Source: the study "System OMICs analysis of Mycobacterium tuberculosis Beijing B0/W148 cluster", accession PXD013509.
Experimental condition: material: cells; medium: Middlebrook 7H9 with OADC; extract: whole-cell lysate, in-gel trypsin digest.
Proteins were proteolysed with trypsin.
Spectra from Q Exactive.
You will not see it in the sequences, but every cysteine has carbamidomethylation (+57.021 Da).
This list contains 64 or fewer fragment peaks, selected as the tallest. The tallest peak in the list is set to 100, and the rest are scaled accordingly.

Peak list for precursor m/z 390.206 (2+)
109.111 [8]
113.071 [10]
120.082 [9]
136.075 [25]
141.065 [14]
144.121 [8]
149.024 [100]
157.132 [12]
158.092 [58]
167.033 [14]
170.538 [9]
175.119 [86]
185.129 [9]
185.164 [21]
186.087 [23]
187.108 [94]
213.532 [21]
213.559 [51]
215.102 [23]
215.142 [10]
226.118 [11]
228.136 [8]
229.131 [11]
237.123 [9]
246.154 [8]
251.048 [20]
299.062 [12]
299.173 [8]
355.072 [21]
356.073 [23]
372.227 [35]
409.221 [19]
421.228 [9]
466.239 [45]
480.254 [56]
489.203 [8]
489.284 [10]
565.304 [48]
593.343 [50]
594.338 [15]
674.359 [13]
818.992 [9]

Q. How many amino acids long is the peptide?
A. A total of 7 residues.

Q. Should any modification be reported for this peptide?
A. No, none to report.

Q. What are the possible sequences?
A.
1. DVVGAYR	90%

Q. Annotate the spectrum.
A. 136.075 -> imm Y | 158.092 -> y1-17 | 175.119 -> y1 | 187.108 -> a2 | 215.102 -> b2 | 228.136 -> internal VGA | 409.221 -> y3 | 466.239 -> y4 | 565.304 -> y5

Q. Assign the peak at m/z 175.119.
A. m/z 175.119 = y1; the last residue (R), charge 1+.